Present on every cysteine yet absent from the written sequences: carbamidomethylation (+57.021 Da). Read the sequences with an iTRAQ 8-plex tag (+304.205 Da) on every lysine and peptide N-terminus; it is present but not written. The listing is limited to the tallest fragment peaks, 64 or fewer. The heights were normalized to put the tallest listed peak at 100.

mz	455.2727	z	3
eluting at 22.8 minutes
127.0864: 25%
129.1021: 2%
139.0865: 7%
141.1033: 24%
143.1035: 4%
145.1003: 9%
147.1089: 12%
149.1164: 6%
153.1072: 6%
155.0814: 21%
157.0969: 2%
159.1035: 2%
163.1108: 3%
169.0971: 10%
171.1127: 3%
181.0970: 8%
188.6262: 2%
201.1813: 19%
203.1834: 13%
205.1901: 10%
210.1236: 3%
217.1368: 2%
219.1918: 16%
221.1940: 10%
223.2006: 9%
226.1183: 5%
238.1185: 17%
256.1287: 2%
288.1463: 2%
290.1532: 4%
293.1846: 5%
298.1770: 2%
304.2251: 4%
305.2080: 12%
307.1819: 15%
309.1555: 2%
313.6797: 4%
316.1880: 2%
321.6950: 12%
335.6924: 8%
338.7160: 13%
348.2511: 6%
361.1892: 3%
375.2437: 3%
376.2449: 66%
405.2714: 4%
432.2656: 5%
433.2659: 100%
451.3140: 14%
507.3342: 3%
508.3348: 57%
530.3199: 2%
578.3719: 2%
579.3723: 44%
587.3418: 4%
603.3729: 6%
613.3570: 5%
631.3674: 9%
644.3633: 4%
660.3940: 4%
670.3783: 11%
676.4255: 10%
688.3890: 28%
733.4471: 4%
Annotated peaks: 451.3140 is y1, 508.3348 is y2, 579.3723 is y3, 676.4255 is y4, 338.7160 is y4++, 733.4471 is y5, 376.2449 is b1, 433.2659 is b2, 530.3199 is b3, 631.3674 is b4, 688.3890 is b5, 613.3570 is b4-H2O, 670.3783 is b5-H2O, 348.2511 is a1, 405.2714 is a2, 603.3729 is a4, 660.3940 is a5, 127.0864 is int. GP-CO, 155.0814 is int. GP, 169.0971 is int. PA, 226.1183 is int. GPA, 238.1185 is int. GPT-H2O, 256.1287 is int. GPT, 305.2080 is cleaved tag
Proposed peptide: AGPTGPAGK
How sure: 0.99
Chemical formula: C46[13C]14H102N16[15N]2O17
Precursor mass error: -8.6 ppm
Intensity explained: 65%
Termini: one end was not made by the enzyme
Order not shown by the fragments: none

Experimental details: Sample organism: Capra hircus. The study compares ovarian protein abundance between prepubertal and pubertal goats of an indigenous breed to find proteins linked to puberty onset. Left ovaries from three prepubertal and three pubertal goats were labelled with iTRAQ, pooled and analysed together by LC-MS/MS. Ovarian proteins extracted, trypsin digested, iTRAQ labelled and pooled; Easy-nLC 1200 C18 nano-LC (60 min gradient) coupled to Orbitrap Exploris 480, nano-ESI positive, data-dependent acquisition with HCD. Proteins were digested with trypsin.